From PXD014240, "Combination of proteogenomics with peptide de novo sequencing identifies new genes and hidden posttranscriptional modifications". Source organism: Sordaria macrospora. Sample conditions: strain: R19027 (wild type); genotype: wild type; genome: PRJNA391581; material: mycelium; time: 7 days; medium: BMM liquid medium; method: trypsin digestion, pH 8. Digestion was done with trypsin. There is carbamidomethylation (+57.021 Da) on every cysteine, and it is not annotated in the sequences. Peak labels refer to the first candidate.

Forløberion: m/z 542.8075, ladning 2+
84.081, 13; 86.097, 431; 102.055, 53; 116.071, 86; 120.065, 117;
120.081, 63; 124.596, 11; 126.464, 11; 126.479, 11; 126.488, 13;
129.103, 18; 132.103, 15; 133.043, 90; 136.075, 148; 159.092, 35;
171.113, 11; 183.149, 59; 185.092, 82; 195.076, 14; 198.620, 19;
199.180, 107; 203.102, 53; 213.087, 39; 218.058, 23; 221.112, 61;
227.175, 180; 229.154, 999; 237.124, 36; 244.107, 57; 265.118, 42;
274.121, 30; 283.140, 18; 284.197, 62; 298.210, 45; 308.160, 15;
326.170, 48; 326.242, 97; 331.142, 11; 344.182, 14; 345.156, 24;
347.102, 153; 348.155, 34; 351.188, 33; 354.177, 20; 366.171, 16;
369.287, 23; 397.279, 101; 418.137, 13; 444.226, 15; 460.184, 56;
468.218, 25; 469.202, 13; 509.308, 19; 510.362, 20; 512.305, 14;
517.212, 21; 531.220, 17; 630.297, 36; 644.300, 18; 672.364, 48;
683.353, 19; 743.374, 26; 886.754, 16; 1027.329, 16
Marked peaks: 132.103 y1 +I, 229.154 y2 +P, 227.175 b2 +LL, 326.242 b3 +V, 397.279 b4 +A, 510.362 b5 +I, 199.180 a2, 369.287 a4, 171.113 internal VA, 218.058 internal CG, 274.121 internal IC, 284.197 internal LVA, 331.142 internal ICG, 345.156 internal AIC, 347.102 internal CGE, 444.226 internal VAIC, 460.184 internal ICGE, 86.097 imm L/I, 102.055 imm E, 133.043 imm C(cam)
Peptide: LLVAICGEPI
Assignment confidence: 99%
Modifications: only the fixed ones; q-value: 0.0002; From protein: Annexin (SMACR_07326, A0A8S8ZIC3); Species: Sordaria macrospora; Neutral mass: 1083.600 Da; Residues whose order the peaks leave open: C6-E8